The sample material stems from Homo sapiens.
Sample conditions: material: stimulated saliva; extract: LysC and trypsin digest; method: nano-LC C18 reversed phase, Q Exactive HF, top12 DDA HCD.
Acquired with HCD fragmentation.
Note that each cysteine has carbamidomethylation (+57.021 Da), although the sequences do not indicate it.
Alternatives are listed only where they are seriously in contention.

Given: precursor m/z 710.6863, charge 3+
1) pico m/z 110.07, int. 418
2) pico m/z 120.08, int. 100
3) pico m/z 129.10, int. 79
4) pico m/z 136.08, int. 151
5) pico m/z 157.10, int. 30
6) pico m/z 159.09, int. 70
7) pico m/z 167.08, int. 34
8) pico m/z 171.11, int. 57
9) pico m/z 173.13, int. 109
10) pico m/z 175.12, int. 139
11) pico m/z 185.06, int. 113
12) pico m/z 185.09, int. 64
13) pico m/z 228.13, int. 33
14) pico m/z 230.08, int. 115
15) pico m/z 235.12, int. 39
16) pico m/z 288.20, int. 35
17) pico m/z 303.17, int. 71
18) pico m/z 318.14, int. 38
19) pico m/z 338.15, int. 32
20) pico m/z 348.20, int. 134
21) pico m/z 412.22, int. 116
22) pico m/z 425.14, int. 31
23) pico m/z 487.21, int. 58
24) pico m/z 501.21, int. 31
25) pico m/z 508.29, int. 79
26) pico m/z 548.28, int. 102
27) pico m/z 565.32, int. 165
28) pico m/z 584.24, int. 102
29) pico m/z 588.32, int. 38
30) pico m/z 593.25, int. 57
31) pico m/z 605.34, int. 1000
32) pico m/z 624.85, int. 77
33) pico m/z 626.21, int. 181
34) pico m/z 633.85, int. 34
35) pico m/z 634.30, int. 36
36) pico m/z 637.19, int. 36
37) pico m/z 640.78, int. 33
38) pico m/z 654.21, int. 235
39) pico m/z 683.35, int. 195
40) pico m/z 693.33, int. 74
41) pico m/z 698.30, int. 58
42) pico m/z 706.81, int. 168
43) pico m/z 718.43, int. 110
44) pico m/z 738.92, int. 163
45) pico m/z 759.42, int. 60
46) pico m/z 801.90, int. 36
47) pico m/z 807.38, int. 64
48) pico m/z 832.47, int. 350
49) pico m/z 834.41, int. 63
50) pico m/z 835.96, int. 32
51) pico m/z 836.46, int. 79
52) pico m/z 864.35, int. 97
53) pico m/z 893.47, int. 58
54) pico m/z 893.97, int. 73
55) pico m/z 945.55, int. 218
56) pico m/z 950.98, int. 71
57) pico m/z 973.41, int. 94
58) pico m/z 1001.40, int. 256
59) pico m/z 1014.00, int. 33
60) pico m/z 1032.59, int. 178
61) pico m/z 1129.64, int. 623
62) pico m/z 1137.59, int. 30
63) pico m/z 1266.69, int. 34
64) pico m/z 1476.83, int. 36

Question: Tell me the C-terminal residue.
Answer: R (arginine).

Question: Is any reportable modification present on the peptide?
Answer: No reportable modification.

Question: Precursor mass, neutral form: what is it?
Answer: By the relation M = (m/z − 1.00728) × 3, M is 2129.037 Da.

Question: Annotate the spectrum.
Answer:
| m/z | ion |
|---|---|
| 175.12 | y1+ +R |
| 288.20 | y2+ +I |
| 508.29 | y4+ +YG |
| 605.34 | y5+ +P |
| 303.17 | y5++ |
| 718.43 | y6+ +I |
| 832.47 | y7+ +N |
| 945.55 | y8+ +L |
| 1032.59 | y9+ +S |
| 1129.64 | y10+ +P |
| 565.32 | y10++ |
| 1266.69 | y11+ +H |
| 633.85 | y11++ |
| 1476.83 | y13+ +PL |
| 738.92 | y13++ |
| 835.96 | y15++ +GH |
| 893.47 | y16++ +D |
| 950.98 | y17++ +D |
| 230.08 | b2+ +DN |
| 654.21 | b6+ |
| 864.35 | b8+ +PL |
| 1001.40 | b9+ +H |
| 501.21 | b9++ |
| 593.25 | b11++ +PS |
| 706.81 | b13++ +LN |
| 588.32 | y5-NH3+ |
| 624.85 | y11-H2O++ |
| 637.19 | b6-NH3+ |
| 584.24 | b11-H2O++ |
| 640.78 | b12-H2O++ |
| 698.30 | b13-NH3++ |
| 626.21 | a6+ |
| 973.41 | a9+ |
| 157.10 | int PS-CO |
| 167.08 | int PS-H2O |
| 171.11 | int GI |
| 185.09 | int PS |
| 228.13 | int LN |
| 235.12 | int HP |
| 318.14 | int PYG |
| 348.20 | int HPL |
| 412.22 | int PSLN |
| 425.14 | int DDGH |
| 110.07 | immonium H |
| 136.08 | immonium Y |
| 893.97 | y16++ iso1 |

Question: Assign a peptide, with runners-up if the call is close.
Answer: DNDDGHPLHPSLNIPYGIR
Posterior probability: 99%

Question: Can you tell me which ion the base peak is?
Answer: It is y5+ at m/z 605.34: the last 5 residues (PYGIR), charge 1+.

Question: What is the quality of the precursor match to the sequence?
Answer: From the calculated m/z, 710.6836, an error of +3.8 ppm follows.